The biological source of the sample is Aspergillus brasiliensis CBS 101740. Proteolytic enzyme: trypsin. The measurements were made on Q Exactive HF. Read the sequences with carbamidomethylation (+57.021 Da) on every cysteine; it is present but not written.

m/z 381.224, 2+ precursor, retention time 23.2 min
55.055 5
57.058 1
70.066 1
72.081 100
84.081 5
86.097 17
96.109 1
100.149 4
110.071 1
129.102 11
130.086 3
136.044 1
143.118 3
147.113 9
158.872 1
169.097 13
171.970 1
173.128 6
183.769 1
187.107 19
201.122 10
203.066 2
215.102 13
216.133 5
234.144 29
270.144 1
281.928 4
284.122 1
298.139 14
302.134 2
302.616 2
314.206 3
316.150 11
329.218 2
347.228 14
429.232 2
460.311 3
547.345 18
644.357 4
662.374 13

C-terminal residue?
Residue: lysine (K).

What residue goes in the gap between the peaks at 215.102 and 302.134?
The gap amounts to 87.032; the matching residue is serine (S) at residue mass 87.032.

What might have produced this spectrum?
VDSLLSK, probability 0.99

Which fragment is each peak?
147.11 = y1, 234.14 = y2, 347.23 = y3, 460.31 = y4, 547.35 = y5, 662.37 = y6, 215.10 = b2, 302.13 = b3, 129.10 = y1-H2O, 130.09 = y1-NH3, 216.13 = y2-H2O, 329.22 = y3-H2O, 644.36 = y6-H2O, 284.12 = b3-H2O, 187.11 = a2, 173.13 = SL-CO internal, 201.12 = SL internal, 203.07 = DS internal, 298.14 = DSL-H2O internal, 314.21 = SLL internal, 316.15 = DSL internal, 429.23 = DSLL internal, 72.08 = V immonium, 84.08 = K-NH3 immonium, 86.10 = L/I immonium

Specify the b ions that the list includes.
b2 and b3.

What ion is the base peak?
Ion: V immonium. m/z: 72.081. Corresponds to the immonium ion of valine.

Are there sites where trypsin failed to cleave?
None.

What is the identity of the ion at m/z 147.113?
For m/z 147.113, the assignment is y1: the last residue (K), charge 1+.